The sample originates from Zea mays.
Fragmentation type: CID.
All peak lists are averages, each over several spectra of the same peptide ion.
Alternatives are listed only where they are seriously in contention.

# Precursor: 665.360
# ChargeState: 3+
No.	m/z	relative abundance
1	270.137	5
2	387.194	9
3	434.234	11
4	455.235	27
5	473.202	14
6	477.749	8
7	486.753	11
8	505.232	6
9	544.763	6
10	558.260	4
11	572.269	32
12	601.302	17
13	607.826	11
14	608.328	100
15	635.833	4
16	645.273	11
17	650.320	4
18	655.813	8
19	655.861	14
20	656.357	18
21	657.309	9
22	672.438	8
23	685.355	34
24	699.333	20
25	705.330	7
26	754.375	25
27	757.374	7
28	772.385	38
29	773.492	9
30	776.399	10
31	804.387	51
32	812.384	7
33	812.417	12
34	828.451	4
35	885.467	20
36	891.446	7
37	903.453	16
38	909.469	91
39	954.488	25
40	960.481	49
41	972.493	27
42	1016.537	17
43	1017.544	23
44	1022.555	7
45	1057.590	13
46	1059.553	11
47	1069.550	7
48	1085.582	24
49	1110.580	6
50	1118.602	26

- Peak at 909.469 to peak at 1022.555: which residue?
  The observed gap, 113.086, agrees with the residue mass of leucine or isoleucine (L/I), 113.084.

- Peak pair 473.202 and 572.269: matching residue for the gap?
  The peaks are 99.067 apart, matching valine (V) with residue mass 99.068.

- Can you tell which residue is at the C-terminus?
  K, lysine.

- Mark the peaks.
  699.333 is y6; 812.417 is y7 +L; 909.469 is y8 +P; 455.235 is y8++; 1022.555 is y9 +I; 473.202 is b4; 572.269 is b5 +V; 685.355 is b6 +L; 772.385 is b7 +S; 885.467 is b8 +L; 972.493 is b9 +S; 486.753 is b9++; 1085.582 is b10 +I; 754.375 is b7-H2O; 434.234 is b8-H2O++; 954.488 is b9-H2O; 477.749 is b9-H2O++; 1057.590 is a10

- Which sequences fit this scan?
  RSDNVLSLSIPLHEATNK (99%)